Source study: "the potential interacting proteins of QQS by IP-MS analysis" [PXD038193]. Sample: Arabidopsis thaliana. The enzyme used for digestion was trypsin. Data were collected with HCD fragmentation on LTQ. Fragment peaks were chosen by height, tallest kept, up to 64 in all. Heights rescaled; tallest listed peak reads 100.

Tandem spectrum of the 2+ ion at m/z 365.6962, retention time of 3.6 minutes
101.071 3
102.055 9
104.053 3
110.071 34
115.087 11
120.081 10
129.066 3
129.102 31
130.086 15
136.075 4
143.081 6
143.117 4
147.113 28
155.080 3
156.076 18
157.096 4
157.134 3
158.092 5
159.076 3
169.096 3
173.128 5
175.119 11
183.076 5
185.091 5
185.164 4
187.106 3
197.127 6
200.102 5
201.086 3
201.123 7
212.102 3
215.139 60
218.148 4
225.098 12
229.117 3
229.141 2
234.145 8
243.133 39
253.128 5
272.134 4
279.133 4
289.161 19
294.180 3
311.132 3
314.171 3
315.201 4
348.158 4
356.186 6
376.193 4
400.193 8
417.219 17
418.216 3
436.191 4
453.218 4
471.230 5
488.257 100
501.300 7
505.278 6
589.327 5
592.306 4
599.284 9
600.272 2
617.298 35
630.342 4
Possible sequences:
* LEAQGGR [99%]
PTMs: none
Precursor mass error: +1.2 ppm
Share of listed intensity explained: 52%
Bond coverage: 5 of 6
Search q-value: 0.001
Peaks accounted for:
488.257: y(5)
215.139: a(2)
243.133: b(2)
617.298: y(6)
289.161: y(3)
417.219: y(4)
175.119: y(1)
599.284: y(6)-18
102.055: Imm-E
400.193: y(4)-17
158.092: y(1)-17
200.102: internal AQ
183.076: internal EA-18
471.230: y(5)-17
272.134: y(3)-17
314.171: b(3)
101.071: Imm-Q
201.086: internal EA
600.272: y(6)-17